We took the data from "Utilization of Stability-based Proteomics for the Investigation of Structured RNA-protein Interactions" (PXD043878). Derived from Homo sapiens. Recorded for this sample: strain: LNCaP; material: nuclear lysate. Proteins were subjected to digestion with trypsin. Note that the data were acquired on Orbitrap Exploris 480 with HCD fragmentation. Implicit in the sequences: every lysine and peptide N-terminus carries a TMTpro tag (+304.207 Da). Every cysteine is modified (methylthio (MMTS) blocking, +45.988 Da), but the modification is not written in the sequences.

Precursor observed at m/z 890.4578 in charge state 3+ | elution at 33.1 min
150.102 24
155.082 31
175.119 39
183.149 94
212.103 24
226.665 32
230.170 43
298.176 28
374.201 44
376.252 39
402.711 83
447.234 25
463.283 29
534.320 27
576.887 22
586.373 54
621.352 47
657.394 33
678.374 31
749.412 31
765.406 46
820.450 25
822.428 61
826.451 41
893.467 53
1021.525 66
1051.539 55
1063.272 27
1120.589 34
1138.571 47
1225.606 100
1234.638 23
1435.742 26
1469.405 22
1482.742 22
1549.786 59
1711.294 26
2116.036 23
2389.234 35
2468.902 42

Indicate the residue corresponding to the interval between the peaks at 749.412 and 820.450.
A residue mass of 71.037, that of alanine (A), matches the observed gap of 71.038.

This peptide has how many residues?
27 residues long.

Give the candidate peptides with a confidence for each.
ASASGSGAQVGGPISSGSSASSVTVTR
ID confidence: 99%
Alternatives: none in contention

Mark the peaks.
{"y(1)": 175.12, "y(7)": 749.41, "y(8)": 820.45, "y(11)": 1051.54, "y(12)": 1138.57, "y(13)": 1225.61, "y(15)": 1435.74, "y(17)": 1549.79, "b(1)": 376.25, "b(2)": 463.28, "b(3)": 534.32, "b(4)": 621.35, "b(5)": 678.37, "b(6)": 765.41, "b(7)": 822.43, "b(8)": 893.47, "b(9)": 1021.53, "b(10)": 1120.59, "b(12)": 1234.64, "internal GP": 155.08, "internal GGP": 212.10, "internal PIS": 298.18}

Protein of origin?
Prelamin-A/C (LMNA, P02545), residues 598 to 624.

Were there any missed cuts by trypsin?
None present.

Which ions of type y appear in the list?
y1, y7, y8, y11, y12, y13, y15 and y17.

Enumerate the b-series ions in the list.
b1, b2, b3, b4, b5, b6, b7, b8, b9, b10 and b12.